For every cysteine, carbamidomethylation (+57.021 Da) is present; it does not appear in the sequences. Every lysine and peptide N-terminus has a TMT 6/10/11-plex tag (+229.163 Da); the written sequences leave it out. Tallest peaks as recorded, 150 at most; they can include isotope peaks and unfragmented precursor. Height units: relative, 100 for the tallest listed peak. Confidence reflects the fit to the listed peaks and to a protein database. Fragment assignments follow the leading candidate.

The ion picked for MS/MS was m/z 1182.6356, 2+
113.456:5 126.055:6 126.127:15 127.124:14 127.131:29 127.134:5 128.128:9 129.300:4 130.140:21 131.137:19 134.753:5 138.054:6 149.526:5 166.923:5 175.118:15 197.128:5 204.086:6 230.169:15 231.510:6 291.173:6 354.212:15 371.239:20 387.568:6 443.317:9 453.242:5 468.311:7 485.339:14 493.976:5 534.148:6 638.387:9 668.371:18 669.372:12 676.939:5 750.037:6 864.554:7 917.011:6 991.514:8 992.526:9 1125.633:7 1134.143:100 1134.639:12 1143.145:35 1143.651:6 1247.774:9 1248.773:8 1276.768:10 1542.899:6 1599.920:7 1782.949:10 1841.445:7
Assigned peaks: y1 +R 175.118 | y3 +PV 371.239 | y6 +PAE 668.371 | y9 +PPE 991.514 | b2 +VR 485.339 | y3-NH3 354.212 | b2-NH3 468.311 | b12-H3PO4++ 638.387 | whole tag 230.169 | reporter 126.127 | reporter 127.124 | reporter 127.131 | reporter 127.134 | reporter 128.128 | reporter 130.140 | reporter 131.137 | y6 isotope 669.372 | y9 isotope 992.526
Candidate peptides:
1) VRPGS[+79.9663]ALAAAVAPPEPAEPVR | high
Modifications: phosphorylation on S5; Mass error: +0.0 ppm; Share of listed intensity explained: 43%; Backbone bonds with an ion: 5 of 20; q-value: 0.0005; Source protein: G protein-regulated inducer of neurite outgrowth 1 (GPRIN1, Q7Z2K8); Position in protein: 891-911; Order not fixed by the main ion series: V1-R2, P3-A12, P13-E15, P16-E18, P19-V20

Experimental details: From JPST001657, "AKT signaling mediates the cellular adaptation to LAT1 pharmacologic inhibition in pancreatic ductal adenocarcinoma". The origin of the sample is Homo sapiens. The study asks how pancreatic cancer cells adapt to pharmacologic inhibition of the amino acid transporter LAT1. MIA PaCa-2 cells were treated with the LAT1 inhibitor JPH203, and a second experiment combined it with the AKT inhibitor MK-2206. Each experiment is one TMT-multiplexed set: the phosphoproteomics set was enriched by IMAC and run as several fractions, and the combination set was run as two runs. Enzymatic digestion was performed using trypsin. Measurements were performed with Q Exactive as the instrument.